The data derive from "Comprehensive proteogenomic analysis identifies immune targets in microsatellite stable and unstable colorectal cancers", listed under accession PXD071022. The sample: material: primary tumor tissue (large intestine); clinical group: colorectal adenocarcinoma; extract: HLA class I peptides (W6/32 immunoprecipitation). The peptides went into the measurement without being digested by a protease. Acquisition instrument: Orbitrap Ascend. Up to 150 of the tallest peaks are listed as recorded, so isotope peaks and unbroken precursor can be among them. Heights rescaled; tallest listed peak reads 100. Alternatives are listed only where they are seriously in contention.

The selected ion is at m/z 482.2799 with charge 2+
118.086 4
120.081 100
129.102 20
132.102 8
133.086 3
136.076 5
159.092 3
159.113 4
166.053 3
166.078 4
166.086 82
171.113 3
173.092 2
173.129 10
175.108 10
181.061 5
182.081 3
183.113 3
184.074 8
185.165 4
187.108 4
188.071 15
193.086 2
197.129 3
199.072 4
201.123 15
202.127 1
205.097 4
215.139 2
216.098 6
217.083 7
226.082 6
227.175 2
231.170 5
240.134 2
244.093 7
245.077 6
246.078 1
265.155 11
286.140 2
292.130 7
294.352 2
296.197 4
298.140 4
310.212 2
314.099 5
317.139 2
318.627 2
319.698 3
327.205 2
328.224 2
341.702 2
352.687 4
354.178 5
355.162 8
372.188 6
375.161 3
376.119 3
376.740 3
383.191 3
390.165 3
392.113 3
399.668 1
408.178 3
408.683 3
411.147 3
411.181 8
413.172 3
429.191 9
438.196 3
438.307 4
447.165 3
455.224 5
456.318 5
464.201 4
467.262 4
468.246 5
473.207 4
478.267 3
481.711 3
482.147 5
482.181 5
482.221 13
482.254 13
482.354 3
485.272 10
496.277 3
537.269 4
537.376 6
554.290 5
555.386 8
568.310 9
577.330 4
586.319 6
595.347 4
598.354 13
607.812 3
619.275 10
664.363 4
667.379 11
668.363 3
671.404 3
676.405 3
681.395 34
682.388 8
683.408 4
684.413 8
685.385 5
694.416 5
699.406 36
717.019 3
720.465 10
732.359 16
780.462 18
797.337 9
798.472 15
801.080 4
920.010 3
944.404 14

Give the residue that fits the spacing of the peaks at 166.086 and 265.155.
The difference is 99.069, which corresponds to valine (V), residue mass 99.068.

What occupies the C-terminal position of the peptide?
F, that is, phenylalanine.

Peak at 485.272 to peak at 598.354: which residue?
Difference 113.082, in line with leucine or isoleucine (L/I) (residue mass 113.084).

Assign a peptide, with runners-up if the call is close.
#1 NEKLLTVF | 0.99

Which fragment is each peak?
120.081 imm(F), 166.086 y1, 699.406 b6, 681.395 b6-H2O, 780.462 b7-H2O, 798.472 b7, 201.123 internal TV, 598.354 b5, 265.155 y2, 173.129 internal TV-CO, 720.465 y6, 485.272 b4, 355.162 b3-NH3, 244.093 b2, 216.098 a2, 372.188 b3, 226.082 b2-H2O, 456.318 internal KLLT, 468.246 b4-NH3, 354.178 b3-H2O, 467.262 b4-H2O, 671.404 a6, 183.113 internal TV-H2O, 197.129 internal LT-H2O, 215.139 internal LT, 328.224 internal LLT, 310.212 internal LLT-H2O, 227.175 internal LL, 202.127 internal TV M+1

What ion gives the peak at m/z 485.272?
The ion observed at m/z 485.272 is b4. It represents the first 4 residues (NEKL), charge 1+.